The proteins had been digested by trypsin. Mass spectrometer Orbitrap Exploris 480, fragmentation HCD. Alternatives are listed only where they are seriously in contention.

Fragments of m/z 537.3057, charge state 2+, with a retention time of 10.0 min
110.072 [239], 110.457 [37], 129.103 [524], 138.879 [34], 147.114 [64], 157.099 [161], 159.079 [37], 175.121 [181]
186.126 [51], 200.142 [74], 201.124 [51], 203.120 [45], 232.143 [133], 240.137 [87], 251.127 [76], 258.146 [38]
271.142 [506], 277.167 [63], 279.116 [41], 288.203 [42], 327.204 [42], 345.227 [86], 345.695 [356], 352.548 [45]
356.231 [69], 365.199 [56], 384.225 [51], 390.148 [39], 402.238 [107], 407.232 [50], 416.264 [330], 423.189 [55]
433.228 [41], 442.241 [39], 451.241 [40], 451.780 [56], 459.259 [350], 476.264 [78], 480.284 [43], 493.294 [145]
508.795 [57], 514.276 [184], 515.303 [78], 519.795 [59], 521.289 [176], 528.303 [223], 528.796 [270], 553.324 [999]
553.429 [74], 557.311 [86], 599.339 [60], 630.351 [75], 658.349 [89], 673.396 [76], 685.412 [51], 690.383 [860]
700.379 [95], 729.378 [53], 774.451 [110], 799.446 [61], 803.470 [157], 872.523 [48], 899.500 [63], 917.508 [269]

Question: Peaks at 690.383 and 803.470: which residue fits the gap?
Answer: The difference is 113.087, which corresponds to leucine or isoleucine (L/I), residue mass 113.084.

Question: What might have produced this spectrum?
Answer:
1) GVNLHHALGR | 0.99

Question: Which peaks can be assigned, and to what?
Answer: 110.072 -> imm H | 129.103 -> a2 | 157.099 -> b2 | 175.121 -> y1 | 232.143 -> y2 | 271.142 -> b3 | 277.167 -> y5 2+ | 327.204 -> int(VNL) | 345.227 -> y3 | 345.695 -> y6 2+ | 356.231 -> a4 | 365.199 -> b7 2+ | 384.225 -> b4 | 402.238 -> y7 2+ | 416.264 -> y4 | 459.259 -> y8 2+ | 493.294 -> a5 | 508.795 -> y9 2+ | 521.289 -> b5 | 528.303 -> p-H2O 2+ | 528.796 -> p-NH3 2+ | 553.324 -> y5 | 630.351 -> a6 | 658.349 -> b6 | 690.383 -> y6 | 729.378 -> b7 | 803.470 -> y7 | 899.500 -> b9 | 917.508 -> y8

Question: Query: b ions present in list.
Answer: b2, b3, b4, b5, b6, b7 and b9.

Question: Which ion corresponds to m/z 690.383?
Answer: m/z 690.383: y6, the last 6 residues (HHALGR), charge 1+.